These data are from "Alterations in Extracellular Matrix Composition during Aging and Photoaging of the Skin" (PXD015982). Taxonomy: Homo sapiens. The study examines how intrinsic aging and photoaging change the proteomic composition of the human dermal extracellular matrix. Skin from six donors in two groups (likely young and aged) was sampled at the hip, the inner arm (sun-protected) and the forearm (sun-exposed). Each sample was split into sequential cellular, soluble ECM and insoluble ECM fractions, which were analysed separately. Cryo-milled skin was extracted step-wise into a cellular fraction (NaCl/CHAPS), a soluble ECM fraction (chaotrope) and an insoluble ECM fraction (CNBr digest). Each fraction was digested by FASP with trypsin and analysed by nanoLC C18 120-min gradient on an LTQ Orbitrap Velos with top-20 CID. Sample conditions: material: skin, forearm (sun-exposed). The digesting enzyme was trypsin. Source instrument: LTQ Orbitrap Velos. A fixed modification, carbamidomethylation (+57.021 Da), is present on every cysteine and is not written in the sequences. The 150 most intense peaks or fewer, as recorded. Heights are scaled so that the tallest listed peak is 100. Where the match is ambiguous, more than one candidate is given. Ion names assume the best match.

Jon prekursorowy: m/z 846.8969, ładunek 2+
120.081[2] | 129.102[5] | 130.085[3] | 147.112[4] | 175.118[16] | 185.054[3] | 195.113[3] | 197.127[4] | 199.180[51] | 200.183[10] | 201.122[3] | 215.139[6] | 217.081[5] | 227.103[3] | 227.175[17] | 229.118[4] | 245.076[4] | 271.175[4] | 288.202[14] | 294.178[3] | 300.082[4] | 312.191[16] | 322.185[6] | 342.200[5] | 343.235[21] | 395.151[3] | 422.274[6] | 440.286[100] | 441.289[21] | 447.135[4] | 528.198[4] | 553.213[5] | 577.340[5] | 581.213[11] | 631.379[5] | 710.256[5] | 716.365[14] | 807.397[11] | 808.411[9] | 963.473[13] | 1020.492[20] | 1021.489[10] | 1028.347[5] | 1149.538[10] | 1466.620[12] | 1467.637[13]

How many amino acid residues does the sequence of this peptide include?
Length: 15 residues.

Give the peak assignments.
y(1) = 147.112, y(3) = 343.235, y(4) = 440.286, y(5) = 577.340, y(8) = 963.473, y(9) = 1020.492, y(10) = 1149.538, y(13) = 1466.620, b(2) = 227.175, b(3) = 342.200, y(1)-H2O = 129.102, y(1)-NH3 = 130.085, y(4)-H2O = 422.274, a(2) = 199.180, int(PP) = 195.113, int(PV) = 197.127, int(ID-CO) = 201.122, int(DE-CO) = 217.081, int(PE) = 227.103, int(ID) = 229.118, int(DE) = 245.076, int(CHP) = 395.151, int(DSDE) = 447.135, a(2) M+1 = 200.183, y(4) M+1 = 441.289, y(9) M+1 = 1021.489

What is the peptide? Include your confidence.
  IIDSDEGPECHPPVK - very strong

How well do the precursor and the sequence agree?
From the calculated m/z, 846.8985, an error of -1.9 ppm follows.

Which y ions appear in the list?
y1, y3, y4, y5, y8, y9, y10 and y13.

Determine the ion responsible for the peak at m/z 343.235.
The identity of the m/z 343.235 peak is y(3): the last 3 residues (PVK), charge 1+.

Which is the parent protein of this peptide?
Desmocollin-1 (DSC1, Q08554), residues 462 to 476.